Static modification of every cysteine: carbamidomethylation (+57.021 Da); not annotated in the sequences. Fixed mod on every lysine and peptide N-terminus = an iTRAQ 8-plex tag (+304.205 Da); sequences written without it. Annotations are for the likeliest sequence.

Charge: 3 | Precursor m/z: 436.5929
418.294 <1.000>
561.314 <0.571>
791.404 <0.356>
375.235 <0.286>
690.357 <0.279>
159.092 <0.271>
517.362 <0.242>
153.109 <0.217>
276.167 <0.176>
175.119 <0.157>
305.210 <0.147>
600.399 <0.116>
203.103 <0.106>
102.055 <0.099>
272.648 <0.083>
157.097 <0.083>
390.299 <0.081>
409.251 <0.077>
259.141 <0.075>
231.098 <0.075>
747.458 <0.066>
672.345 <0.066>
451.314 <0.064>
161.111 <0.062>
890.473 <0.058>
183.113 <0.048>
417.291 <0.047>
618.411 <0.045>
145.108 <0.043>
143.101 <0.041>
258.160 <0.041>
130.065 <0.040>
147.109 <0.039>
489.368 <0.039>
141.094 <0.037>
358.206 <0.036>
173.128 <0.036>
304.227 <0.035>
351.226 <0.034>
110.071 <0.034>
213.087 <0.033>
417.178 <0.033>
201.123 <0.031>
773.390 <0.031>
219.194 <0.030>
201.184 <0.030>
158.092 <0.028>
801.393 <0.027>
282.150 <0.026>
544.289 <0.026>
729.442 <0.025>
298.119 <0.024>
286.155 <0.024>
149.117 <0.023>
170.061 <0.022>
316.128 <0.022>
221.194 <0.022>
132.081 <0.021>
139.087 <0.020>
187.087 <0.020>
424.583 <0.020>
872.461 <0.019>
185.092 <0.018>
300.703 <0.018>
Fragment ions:
m/z 102.055: E immonium
m/z 158.092: y1-NH3
m/z 159.092: W immonium
m/z 173.128: internal VT-CO
m/z 175.119: y1
m/z 183.113: internal VT-H2O
m/z 201.123: internal VT
m/z 203.103: internal TE-CO
m/z 213.087: internal TE-H2O
m/z 231.098: internal TE
m/z 258.160: internal WV-CO
m/z 259.141: y2-NH3
m/z 272.648: y4-NH3²⁺
m/z 276.167: y2
m/z 286.155: internal WV
m/z 298.119: internal EW-H2O
m/z 305.210: tag ion
m/z 316.128: internal EW
m/z 358.206: y3-NH3
m/z 375.235: y3
m/z 390.299: a1
m/z 417.178: internal TEW
m/z 418.294: b1
m/z 489.368: a2
m/z 517.362: b2
m/z 544.289: y4-NH3
m/z 561.314: y4
m/z 600.399: b3-H2O
m/z 618.411: b3
m/z 672.345: y5-H2O
m/z 690.357: y5
m/z 729.442: b4-H2O
m/z 747.458: b4
m/z 773.390: y6-H2O
m/z 791.404: y6
m/z 872.461: y7-H2O
m/z 890.473: y7
Best match: LVTEWVTR (0.99)
Mods: only the fixed ones
Formula: C53[13C]7H98N15[15N]O16
Bond coverage: 7 of 7
From protein: Cytosol aminopeptidase domain-containing protein (PTTT1_LOCUS52134, A0A8J9XCY1)
Location: 428-435
Organism: Phaeodactylum tricornutum
Measured neutral mass: 1306.757 Da

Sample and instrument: In terms of species, the sample is from Phaeodactylum tricornutum. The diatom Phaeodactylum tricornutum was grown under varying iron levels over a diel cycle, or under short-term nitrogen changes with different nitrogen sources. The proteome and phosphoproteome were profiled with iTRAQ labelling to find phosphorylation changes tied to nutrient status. Experimental condition: material: cells. The digest was prepared with trypsin. Acquired on LTQ Orbitrap Velos.